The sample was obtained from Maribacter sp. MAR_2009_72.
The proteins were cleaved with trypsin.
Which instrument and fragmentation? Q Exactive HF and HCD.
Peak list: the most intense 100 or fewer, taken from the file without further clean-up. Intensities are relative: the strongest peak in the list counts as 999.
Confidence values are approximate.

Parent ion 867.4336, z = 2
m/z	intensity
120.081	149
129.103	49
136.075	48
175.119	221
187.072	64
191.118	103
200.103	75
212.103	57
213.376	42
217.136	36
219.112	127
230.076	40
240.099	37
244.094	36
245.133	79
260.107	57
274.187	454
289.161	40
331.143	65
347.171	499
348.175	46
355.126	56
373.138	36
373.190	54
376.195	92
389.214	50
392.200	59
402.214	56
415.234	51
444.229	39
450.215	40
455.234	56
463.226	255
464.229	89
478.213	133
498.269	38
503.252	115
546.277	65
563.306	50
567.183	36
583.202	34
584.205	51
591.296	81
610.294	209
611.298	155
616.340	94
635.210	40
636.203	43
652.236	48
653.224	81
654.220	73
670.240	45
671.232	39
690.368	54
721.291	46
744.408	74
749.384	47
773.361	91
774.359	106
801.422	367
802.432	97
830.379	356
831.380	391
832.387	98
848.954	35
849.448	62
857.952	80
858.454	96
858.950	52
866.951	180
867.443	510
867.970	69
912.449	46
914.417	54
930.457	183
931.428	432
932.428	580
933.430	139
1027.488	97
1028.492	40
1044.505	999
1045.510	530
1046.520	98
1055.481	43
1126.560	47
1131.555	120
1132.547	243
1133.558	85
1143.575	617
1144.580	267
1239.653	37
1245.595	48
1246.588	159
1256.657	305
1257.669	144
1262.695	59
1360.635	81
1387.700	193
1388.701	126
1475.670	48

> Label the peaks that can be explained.
ion	m/z
imm(F)	120.081
y1	175.119
a2	191.118
internal AQ	200.103
internal ML-CO	217.136
b2	219.112
internal ND	230.076
internal NE	244.094
internal ML	245.133
internal QM	260.107
y2	274.187
internal AQM	331.143
b3	347.171
b3 13C	348.175
internal QML	373.190
y3	389.214
internal AQML	444.229
a4	450.215
b4	478.213
y4	503.252
b5	591.296
y5	616.340
b6	690.368
y13-H2O++	749.384
y7	801.422
y7 13C	802.432
y8-H2O	912.449
y8	930.457
y9-NH3	1027.488
y9-NH3 13C	1028.492
y9	1044.505
y9 13C	1045.510
y9 13C2	1046.520
y10	1143.575
y10 13C	1144.580
y11	1256.657
y11 13C	1257.669
y12	1387.700
y12 13C	1388.701

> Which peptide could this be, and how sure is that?
  FAQMLVNEGQLNDVR - 99%
Probably co-isolated: EGADNNSLTGYFSSNR, charge 2, m/z 866.39; its peaks: b2 187.072, y2 289.161, b4 373.138, y3 376.195, y4 463.226, y5 610.294, y6 773.361, y7 830.379, y8 931.428